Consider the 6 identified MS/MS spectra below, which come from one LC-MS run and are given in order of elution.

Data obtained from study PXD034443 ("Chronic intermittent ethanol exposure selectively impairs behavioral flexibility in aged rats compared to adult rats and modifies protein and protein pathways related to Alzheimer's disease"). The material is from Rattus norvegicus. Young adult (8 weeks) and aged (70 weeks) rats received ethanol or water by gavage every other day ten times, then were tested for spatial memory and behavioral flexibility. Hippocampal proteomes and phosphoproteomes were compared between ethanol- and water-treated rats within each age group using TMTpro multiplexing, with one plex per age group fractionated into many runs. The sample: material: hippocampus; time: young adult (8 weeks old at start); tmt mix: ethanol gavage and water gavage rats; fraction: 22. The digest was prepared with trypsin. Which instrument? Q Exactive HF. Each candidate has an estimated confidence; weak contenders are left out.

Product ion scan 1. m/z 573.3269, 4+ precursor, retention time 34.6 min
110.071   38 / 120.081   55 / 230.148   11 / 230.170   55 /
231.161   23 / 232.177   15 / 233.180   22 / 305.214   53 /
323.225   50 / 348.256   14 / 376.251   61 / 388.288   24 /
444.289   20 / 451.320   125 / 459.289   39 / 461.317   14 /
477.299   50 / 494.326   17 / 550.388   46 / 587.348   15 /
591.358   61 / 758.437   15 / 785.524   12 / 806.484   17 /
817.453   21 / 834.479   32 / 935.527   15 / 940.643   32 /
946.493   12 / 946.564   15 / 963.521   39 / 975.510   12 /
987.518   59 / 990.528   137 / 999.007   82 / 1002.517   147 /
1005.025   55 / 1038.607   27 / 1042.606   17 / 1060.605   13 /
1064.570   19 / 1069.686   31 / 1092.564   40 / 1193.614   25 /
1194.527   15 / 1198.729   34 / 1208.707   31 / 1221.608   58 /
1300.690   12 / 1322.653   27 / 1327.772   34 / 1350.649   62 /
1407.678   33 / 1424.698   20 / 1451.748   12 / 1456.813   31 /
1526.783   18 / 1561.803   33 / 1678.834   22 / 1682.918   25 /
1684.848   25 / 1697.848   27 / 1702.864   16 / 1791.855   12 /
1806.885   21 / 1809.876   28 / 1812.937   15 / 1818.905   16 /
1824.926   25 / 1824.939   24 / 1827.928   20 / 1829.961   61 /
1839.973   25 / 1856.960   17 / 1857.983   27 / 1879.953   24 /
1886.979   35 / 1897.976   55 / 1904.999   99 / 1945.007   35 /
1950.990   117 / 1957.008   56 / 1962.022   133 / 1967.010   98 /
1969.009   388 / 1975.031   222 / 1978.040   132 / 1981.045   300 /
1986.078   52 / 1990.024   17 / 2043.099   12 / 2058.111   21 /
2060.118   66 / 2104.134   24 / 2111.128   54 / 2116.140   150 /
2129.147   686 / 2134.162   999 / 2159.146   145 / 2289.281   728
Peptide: (+304.21)-RFPEEEEEGK(+304.21)K(+304.21) (confidence 0.90)
Formula: C83[13C]21H167N19[15N]6O31
Cleavages seen: 9 of 10
Protein's organism: Rattus norvegicus
Residues the ladder does not order: P3-E4
Annotated peaks: [(120.081, "immonium F"), (231.161, "b1^2"), (305.214, "tag ion"), (451.320, "y1"), (461.317, "b1"), (591.358, "b2-NH3"), (806.484, "a4"), (817.453, "b4-NH3"), (834.479, "b4"), (935.527, "a5"), (940.643, "y3"), (946.493, "b5-NH3"), (963.521, "b5"), (1064.570, "a6"), (1069.686, "y4"), (1092.564, "b6"), (1193.614, "a7"), (1198.729, "y5"), (1221.608, "b7"), (1322.653, "a8"), (1327.772, "y6"), (1350.649, "b8"), (1407.678, "b9"), (1456.813, "y7"), (1682.918, "y9"), (1812.937, "y10-NH3"), (1839.973, "b10")]

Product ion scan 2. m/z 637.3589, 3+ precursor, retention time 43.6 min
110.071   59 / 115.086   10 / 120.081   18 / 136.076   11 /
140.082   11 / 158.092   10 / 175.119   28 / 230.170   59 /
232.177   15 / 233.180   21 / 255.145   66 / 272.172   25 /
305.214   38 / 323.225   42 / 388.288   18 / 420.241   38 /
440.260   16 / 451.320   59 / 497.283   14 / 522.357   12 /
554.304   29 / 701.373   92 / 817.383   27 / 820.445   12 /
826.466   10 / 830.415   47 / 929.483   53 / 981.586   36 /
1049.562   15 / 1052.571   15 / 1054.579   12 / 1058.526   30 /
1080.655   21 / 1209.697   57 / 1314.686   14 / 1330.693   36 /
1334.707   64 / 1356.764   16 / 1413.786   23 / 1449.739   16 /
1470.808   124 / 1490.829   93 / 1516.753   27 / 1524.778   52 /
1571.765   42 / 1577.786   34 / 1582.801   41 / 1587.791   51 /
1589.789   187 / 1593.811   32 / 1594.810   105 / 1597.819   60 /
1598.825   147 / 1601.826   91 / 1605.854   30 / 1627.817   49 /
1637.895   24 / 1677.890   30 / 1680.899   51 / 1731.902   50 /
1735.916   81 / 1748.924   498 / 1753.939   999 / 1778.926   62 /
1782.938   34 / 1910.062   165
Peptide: (+304.21)-DK(+304.21)EVEFGGPAPR (confidence 0.99)
Formula: C73[13C]14H138N18[15N]4O25
Cleavages seen: 10 of 11
Residues the ladder does not order: P9-A10
Annotated peaks: [(120.081, "immonium F"), (158.092, "y1-NH3"), (175.119, "y1"), (255.145, "y2-NH3"), (272.172, "y2"), (305.214, "tag ion"), (420.241, "b1"), (440.260, "y4"), (497.283, "y5"), (554.304, "y6"), (701.373, "y7"), (830.415, "y8"), (929.483, "y9"), (981.586, "b3"), (1058.526, "y10"), (1080.655, "b4"), (1209.697, "b5"), (1356.764, "b6"), (1413.786, "b7"), (1470.808, "b8"), (1490.829, "y11"), (1910.062, "precursor")]

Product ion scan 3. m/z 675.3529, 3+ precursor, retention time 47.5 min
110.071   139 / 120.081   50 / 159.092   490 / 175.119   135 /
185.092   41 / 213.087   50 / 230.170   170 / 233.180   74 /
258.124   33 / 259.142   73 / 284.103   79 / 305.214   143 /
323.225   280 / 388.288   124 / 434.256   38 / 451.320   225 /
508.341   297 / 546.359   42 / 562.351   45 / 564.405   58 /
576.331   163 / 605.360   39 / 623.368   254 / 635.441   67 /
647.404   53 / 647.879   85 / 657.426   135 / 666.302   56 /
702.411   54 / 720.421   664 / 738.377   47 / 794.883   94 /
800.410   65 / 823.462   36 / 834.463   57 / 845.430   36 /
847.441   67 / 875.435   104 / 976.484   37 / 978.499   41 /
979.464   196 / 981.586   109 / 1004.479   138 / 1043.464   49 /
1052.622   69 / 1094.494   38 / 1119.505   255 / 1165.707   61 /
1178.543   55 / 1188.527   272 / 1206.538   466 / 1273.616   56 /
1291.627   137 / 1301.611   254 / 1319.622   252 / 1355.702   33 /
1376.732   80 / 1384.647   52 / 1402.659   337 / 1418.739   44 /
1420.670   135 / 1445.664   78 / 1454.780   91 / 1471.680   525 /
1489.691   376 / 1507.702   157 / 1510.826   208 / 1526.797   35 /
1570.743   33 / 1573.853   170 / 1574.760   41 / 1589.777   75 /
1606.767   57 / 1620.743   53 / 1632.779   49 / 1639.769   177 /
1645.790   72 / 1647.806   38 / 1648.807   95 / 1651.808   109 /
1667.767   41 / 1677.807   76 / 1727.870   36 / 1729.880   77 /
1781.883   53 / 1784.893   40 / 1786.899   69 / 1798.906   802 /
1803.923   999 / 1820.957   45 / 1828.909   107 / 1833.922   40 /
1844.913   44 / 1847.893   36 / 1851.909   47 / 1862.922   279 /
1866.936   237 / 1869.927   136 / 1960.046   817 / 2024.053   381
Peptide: (+304.21)-EK(+304.21)DAIEC(+57.02)FM(+15.99)TR (confidence 0.90)
Formula: C74[13C]14H144N18[15N]4O27S2
Cleavages seen: 7 of 10
Protein's organism: Rattus norvegicus
Residues the ladder does not order: K2-D3, F8-T10
Annotated peaks: [(120.081, "immonium F"), (175.119, "y1"), (259.142, "y2-NH3"), (305.214, "tag ion"), (434.256, "b1"), (647.879, "b6^2"), (666.302, "y5-CH4SO"), (979.464, "y8-CH4SO"), (981.586, "b3"), (1043.464, "y8"), (1052.622, "b4"), (1094.494, "y9-CH4SO"), (1165.707, "b5"), (1454.780, "b7"), (1526.797, "y10-CH4SO"), (2024.053, "precursor")]

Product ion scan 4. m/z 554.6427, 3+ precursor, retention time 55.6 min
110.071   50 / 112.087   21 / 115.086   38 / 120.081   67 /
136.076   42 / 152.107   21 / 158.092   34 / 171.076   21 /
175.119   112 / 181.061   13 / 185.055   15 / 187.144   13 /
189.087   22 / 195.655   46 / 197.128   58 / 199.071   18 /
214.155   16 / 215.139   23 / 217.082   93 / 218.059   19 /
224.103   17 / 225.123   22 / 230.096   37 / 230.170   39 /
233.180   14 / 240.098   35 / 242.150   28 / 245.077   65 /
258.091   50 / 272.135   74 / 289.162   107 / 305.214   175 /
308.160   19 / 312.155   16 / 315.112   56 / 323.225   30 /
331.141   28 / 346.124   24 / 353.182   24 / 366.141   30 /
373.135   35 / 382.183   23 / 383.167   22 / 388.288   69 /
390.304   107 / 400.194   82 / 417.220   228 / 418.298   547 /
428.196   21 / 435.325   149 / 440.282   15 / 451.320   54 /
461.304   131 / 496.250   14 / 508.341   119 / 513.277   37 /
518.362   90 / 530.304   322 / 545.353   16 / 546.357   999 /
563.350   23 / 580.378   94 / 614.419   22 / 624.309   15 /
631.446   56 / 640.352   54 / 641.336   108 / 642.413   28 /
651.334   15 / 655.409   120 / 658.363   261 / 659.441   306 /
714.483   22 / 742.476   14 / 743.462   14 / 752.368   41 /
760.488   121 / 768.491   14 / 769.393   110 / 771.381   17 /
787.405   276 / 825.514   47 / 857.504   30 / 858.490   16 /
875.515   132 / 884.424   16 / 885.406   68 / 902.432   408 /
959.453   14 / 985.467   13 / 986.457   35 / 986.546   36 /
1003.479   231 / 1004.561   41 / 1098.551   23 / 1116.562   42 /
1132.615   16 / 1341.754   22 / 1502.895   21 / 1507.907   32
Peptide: (+304.21)-LQLTDEQLQNR (confidence 0.99)
Formula: C64[13C]7H121N19[15N]2O24
Cleavages seen: 10 of 10
Residues the ladder does not order: none
Annotated peaks: [(112.087, "immonium R-NH3"), (158.092, "y1-NH3"), (175.119, "y1"), (187.144, "int LT-CO"), (189.087, "int TD-CO"), (197.128, "int LT-H2O"), (199.071, "int TD-H2O"), (214.155, "int QL-CO"), (215.139, "int LT"), (217.082, "int TD"), (242.150, "int QL"), (245.077, "int DE"), (272.135, "y2-NH3"), (289.162, "y2"), (305.214, "tag ion"), (346.124, "int TDE"), (373.135, "int DEQ"), (390.304, "a1"), (400.194, "y3-NH3"), (417.220, "y3"), (418.298, "b1"), (513.277, "y4-NH3"), (518.362, "a2"), (530.304, "y4"), (546.357, "b2"), (631.446, "a3"), (641.336, "y5-NH3"), (642.413, "b3-NH3"), (658.363, "y5"), (659.441, "b3"), (742.476, "b4-H2O"), (743.462, "b4-NH3"), (760.488, "b4"), (769.393, "y6-H2O"), (787.405, "y6"), (857.504, "b5-H2O"), (858.490, "b5-NH3"), (875.515, "b5"), (884.424, "y7-H2O"), (885.406, "y7-NH3"), (902.432, "y7"), (985.467, "y8-H2O"), (986.457, "y8-NH3"), (986.546, "b6-H2O"), (1003.479, "y8"), (1004.561, "b6"), (1098.551, "y9-H2O"), (1116.562, "y9"), (1132.615, "b7")]

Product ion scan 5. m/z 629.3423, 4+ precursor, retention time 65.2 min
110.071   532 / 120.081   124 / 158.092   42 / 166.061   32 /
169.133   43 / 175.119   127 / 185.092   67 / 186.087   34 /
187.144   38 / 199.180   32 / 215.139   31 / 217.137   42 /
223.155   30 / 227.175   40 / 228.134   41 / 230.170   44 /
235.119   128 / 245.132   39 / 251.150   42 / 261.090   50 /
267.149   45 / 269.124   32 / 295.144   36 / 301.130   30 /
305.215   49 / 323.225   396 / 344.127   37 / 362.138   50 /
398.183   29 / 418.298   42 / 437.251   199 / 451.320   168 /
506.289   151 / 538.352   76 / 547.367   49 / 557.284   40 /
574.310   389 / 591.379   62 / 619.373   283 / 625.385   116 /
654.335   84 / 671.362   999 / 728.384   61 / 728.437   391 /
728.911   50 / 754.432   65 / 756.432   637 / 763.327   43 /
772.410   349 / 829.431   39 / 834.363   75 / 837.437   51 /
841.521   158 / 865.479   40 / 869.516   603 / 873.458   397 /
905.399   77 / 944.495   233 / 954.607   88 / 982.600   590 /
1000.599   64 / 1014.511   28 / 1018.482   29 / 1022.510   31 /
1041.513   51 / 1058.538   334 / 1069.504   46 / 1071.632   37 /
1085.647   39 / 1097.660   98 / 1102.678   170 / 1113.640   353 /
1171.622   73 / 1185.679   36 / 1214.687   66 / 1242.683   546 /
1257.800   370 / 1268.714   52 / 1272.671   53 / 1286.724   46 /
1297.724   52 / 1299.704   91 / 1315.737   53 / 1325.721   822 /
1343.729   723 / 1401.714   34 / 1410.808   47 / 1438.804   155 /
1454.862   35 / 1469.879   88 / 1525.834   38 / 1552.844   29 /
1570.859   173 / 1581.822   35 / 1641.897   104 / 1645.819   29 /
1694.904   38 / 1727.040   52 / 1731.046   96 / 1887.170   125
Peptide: (+304.21)-NSLHLLMETLNATTPHYVR (confidence 0.99)
Formula: C105[13C]7H181N29[15N]2O32S
Cleavages seen: 16 of 18
Protein's organism: Rattus norvegicus
Residues the ladder does not order: N1-S2, Y17-V18
Annotated peaks: [(110.071, "immonium H"), (158.092, "y1-NH3"), (175.119, "y1"), (186.087, "int NA"), (187.144, "int TL-CO"), (199.180, "int LL-CO"), (215.139, "int TL"), (217.137, "int LM-CO"), (223.155, "int LH-CO"), (227.175, "int LL"), (228.134, "int LN"), (235.119, "int PH"), (245.132, "int LM"), (251.150, "int LH"), (261.090, "int ME"), (301.130, "int HY"), (305.215, "tag ion"), (344.127, "int MET-H2O"), (362.138, "int MET"), (398.183, "int PHY"), (437.251, "y3"), (506.289, "b2"), (557.284, "y4-NH3"), (574.310, "y4"), (591.379, "a3"), (619.373, "b3"), (654.335, "y5-NH3"), (671.362, "y5"), (728.437, "a4"), (728.911, "b10^2"), (756.432, "b4"), (772.410, "y6"), (841.521, "a5"), (869.516, "b5"), (873.458, "y7"), (944.495, "y8"), (954.607, "a6"), (982.600, "b6"), (1041.513, "y9-NH3"), (1058.538, "y9"), (1085.647, "a7"), (1113.640, "b7"), (1171.622, "y10"), (1214.687, "a8"), (1242.683, "b8"), (1272.671, "y11"), (1315.737, "a9"), (1325.721, "b9-H2O"), (1343.729, "b9"), (1401.714, "y12"), (1438.804, "b10-H2O"), (1552.844, "b11-H2O"), (1570.859, "b11"), (1641.897, "b12")]

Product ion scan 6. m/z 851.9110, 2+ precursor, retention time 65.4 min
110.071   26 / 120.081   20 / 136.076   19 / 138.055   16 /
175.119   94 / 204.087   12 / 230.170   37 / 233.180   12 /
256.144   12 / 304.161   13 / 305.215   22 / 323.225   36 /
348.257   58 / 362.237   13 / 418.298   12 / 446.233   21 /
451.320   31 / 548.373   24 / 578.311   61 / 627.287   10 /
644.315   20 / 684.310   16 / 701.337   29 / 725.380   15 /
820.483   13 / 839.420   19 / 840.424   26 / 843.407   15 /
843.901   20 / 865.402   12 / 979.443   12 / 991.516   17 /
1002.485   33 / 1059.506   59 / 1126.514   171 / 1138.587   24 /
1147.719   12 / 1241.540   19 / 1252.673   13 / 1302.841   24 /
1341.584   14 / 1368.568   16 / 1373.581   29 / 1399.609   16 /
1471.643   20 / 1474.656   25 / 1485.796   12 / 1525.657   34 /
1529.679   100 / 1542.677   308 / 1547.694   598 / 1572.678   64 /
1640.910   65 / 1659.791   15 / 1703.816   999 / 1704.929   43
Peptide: (+304.21)-GTDFNYGPWADR (confidence 0.90)
Formula: C71[13C]7H108N18[15N]2O23
Cleavages seen: 7 of 11
Residues the ladder does not order: T2-D3, P8-D11
Annotated peaks: [(120.081, "immonium F"), (136.076, "immonium Y"), (175.119, "y1"), (305.215, "tag ion"), (362.237, "b1"), (578.311, "b3"), (627.287, "y5-NH3"), (644.315, "y5"), (684.310, "y6-NH3"), (701.337, "y6"), (725.380, "b4"), (839.420, "b5"), (1002.485, "b6"), (1059.506, "b7"), (1341.584, "y11")]